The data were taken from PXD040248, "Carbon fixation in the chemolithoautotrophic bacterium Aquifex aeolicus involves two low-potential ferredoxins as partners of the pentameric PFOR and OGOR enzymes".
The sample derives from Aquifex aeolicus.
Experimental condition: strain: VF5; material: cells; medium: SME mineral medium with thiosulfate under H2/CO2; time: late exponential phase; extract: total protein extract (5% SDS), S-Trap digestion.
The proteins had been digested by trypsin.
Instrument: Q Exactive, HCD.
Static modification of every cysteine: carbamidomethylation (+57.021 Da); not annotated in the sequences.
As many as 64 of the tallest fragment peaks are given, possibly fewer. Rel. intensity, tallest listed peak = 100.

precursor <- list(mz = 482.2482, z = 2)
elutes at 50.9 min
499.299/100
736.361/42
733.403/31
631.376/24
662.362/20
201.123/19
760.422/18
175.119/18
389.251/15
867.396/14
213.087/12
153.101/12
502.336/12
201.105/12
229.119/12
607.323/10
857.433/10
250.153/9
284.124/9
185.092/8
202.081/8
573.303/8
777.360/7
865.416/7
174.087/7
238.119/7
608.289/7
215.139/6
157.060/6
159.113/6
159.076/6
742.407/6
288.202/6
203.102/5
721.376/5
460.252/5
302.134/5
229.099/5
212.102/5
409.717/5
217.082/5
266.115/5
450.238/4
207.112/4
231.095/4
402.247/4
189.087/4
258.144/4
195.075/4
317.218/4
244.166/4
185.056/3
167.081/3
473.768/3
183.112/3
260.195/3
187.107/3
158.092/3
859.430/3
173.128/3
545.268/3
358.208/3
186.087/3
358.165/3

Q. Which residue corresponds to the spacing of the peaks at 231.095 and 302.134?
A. The step is 71.039; alanine (A) has residue mass 71.037 and matches it.

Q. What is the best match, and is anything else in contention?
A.
1. ETAYPNIR 99%

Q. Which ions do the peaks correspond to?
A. 158.09: y1-17, 175.12: y1, 203.10: a2, 213.09: b2-18, 231.10: b2, 250.15: y4^2, 284.12: b3-18, 288.20: y2, 302.13: b3, 402.25: y3, 499.30: y4, 662.36: y5, 733.40: y6